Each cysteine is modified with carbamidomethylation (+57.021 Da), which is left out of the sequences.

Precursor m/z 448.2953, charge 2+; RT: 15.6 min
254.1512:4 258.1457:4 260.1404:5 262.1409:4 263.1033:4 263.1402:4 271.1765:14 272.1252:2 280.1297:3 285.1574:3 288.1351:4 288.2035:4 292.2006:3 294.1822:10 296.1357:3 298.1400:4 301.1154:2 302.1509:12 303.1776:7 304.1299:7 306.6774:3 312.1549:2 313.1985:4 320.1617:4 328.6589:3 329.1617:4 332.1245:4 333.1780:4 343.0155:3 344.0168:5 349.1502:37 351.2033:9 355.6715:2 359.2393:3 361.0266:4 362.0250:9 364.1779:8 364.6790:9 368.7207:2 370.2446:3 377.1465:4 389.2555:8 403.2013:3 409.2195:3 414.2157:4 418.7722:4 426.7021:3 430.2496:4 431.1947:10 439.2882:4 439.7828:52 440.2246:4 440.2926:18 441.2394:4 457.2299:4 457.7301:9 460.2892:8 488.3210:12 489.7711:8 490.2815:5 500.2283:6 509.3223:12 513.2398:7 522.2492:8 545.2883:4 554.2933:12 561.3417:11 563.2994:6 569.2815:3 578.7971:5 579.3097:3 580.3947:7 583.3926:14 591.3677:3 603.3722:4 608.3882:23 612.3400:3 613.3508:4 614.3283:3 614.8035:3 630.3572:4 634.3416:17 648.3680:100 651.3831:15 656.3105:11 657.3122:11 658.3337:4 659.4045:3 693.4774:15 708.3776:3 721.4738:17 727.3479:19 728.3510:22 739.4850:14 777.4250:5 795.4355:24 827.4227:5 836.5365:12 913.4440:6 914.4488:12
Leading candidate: RGVPVVLR, probability 95%
Formula: C40H74N14O9 | Mass error: -0.3 ppm | Bond coverage: 5 of 7 | Protein: Methylenetetrahydrofolate--tRNA-(uracil-5-)-methyltransferase TrmFO (trmFO, Q9S449) | Protein positions: 27-34 | Species: Myxococcus xanthus | Order not fixed by the main ion series: G2-V3, P4-V5
What each peak is:
439.7828 → precursor-17^2
608.3882 → b6
721.4738 → b7
693.4774 → a7
739.4850 → y7
583.3926 → y5
271.1765 → y2-17
509.3223 → b5
580.3947 → a6
288.2035 → y2
313.1985 → b3
439.2882 → precursor-18^2
292.2006 → y5^2
370.2446 → y7^2
591.3677 → b6-17
Apparently also in the isolation window: ALLESVASEHGAR (3+, m/z 447.24): y3 303.1776, y5 569.2815, y6 656.3105, y7 727.3479, y9 913.4440

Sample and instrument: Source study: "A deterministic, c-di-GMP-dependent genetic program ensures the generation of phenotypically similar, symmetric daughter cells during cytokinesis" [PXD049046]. Derived from Myxococcus xanthus. Sample conditions: material: cells; treatment: biotin 100 µM and cephalexin 35 µg/ml; time: 4 h; medium: 1% CTT liquid medium; extract: streptavidin enrichment of biotinylated proteins, on-bead tryptic digest. Digestion was done with trypsin. Fragmentation was carried out by HCD, with Orbitrap Exploris 480 as the instrument.